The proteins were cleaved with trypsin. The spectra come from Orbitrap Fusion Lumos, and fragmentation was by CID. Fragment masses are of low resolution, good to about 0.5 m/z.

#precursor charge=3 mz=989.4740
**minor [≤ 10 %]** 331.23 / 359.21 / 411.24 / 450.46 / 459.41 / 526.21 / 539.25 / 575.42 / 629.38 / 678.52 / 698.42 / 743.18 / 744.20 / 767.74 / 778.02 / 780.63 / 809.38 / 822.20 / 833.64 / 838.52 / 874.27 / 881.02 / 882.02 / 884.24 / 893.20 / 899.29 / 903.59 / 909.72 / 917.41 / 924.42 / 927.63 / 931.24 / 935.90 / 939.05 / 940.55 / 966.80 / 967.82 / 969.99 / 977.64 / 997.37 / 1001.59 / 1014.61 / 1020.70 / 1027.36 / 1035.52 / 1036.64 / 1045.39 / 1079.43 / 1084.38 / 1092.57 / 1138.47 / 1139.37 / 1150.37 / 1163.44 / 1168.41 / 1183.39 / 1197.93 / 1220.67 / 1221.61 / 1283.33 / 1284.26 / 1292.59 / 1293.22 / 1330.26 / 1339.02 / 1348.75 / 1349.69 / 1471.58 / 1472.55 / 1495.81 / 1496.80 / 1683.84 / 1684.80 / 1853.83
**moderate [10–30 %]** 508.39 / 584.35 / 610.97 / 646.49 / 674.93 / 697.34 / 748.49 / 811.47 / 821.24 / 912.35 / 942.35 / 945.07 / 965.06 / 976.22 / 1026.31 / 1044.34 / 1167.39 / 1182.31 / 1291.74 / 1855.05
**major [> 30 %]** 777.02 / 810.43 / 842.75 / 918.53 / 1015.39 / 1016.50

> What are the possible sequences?
[TMT6plex]-TPGVLLPGAGGAAGFGMTS[Phospho]PPPPTS[Phospho]PSR
Match confidence: fairly high
Other possibilities: [TMT6plex]-TPGVLLPGAGGAAGFGMTS[Phospho]PPPPTSPS[Phospho]R [very low]
Too few site-determining ions to place the modification firmly.

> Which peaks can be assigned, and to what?
  331.23 b(1)
  359.21 y(3)
  508.39 y(9)++
  526.21 y(4)
  584.35 b(4)
  610.97 b(12)++
  646.49 b(13)++
  674.93 b(14)++
  697.34 b(5)
  698.42 b(5) M+1
  748.49 b(15)++
  777.02 b(16)++
  810.43 b(6)
  811.47 b(6) M+1
  821.24 y(7)
  822.20 y(7) M+1
  838.52 y(15)++
  842.75 b(17)++
  874.27 y(16)++
  893.20 b(18)++
  909.72 y(17)++
  918.53 y(8)
  927.63 b(19)-H3PO4++
  976.22 b(20)-H3PO4++ or b(19)++
  997.37 y(9)-H2O
  1015.39 y(9)
  1016.50 y(9) M+1
  1035.52 b(9)
  1036.64 b(9) M+1
  1079.43 y(22)++
  1084.38 y(10)-H3PO4
  1092.57 b(10)
  1182.31 y(10)
  1183.39 y(10) M+1
  1220.67 b(12)
  1221.61 b(12) M+1
  1283.33 y(11)
  1284.26 y(11) M+1
  1291.74 b(13)
  1292.59 b(13) M+1
  1348.75 b(14)
  1349.69 b(14) M+1
  1471.58 y(13)
  1472.55 y(13) M+1
  1495.81 b(15)
  1496.80 b(15) M+1
  1683.84 b(17)
  1853.83 b(19)-H3PO4

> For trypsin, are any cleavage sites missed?
Count: 0.

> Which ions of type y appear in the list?
y3, y4, y7, y8, y9, y10, y11, y13, y15, y16, y17 and y22.